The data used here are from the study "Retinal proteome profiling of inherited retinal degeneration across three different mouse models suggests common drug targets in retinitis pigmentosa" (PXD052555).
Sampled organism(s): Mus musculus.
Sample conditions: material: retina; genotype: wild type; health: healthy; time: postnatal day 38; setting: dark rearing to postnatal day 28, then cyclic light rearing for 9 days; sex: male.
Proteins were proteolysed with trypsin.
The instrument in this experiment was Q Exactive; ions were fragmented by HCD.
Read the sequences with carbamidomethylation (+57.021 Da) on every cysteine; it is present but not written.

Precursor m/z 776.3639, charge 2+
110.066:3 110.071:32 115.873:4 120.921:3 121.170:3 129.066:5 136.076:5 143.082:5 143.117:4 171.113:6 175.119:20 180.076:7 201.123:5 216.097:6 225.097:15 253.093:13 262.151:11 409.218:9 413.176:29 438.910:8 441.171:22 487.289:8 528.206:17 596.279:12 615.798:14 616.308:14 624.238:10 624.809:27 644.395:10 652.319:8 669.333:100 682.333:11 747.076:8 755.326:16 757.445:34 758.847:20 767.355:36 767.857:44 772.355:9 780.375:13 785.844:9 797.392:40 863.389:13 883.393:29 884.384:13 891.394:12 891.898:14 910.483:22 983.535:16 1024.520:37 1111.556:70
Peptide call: STDHSNLQPYFSR
ID confidence: high
Mass error: +1.2 ppm; Bonds covered: 10 of 12; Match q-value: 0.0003; Specificity: one end was not made by the enzyme; Residues whose order the peaks leave open: S1-T2, P9-Y10
Labelled peaks:
immonium H	110.07
immonium Y	136.08
y_1	175.12
int HS	225.10
int DH	253.09
y_2	262.15
y_3	409.22
a_4	413.18
b_4	441.17
b_5	528.21
y_10-H2O++	615.80
y_10-NH3++	616.31
b_6-H2O	624.24
y_10++	624.81
y_5-NH3	652.32
y_5	669.33
y_11++	682.33
b_7	755.33
prec-H2O++	767.36
prec-NH3++	767.86
y_6-NH3	780.38
y_6	797.39
b_8	883.39
y_7	910.48
y_8	1024.52
y_9	1111.56